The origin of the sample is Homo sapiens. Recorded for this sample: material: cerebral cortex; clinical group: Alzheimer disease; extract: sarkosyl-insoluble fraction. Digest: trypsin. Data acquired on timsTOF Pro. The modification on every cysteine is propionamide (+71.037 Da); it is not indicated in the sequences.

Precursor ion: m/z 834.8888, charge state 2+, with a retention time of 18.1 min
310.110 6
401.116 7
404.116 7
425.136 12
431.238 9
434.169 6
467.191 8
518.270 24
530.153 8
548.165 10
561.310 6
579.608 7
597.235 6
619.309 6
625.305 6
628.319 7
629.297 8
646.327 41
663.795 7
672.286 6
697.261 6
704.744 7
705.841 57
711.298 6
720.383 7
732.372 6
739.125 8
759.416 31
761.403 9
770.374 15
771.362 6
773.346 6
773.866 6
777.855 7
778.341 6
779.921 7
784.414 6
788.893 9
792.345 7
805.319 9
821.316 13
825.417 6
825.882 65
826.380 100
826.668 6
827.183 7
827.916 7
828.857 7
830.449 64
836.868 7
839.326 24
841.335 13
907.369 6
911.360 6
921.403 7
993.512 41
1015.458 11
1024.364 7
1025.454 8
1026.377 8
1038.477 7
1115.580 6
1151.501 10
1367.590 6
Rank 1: EECDKYALQSQQR
Reliability: 99%
Alternatives: none in contention
Modifications: only the fixed ones; Chemical formula: C68H109N21O26S; Mass error: +3.4 ppm; Bonds covered: 9 of 12; Measured neutral mass: 1667.763 Da; Order not fixed by the main ion series: C3-D4, Q11-R13
Annotated peaks: 431.238 is y3; 518.270 is y4; 530.153 is b4-H2O; 548.165 is b4; 561.310 is y9++; 628.319 is y5-H2O; 629.297 is y5-NH3; 646.327 is y5; 705.841 is y11++; 759.416 is y6; 770.374 is y12++; 821.316 is b6-H2O; 825.882 is prec-H2O++; 826.380 is prec-NH3++; 830.449 is y7; 839.326 is b6; 993.512 is y8; 1151.501 is b9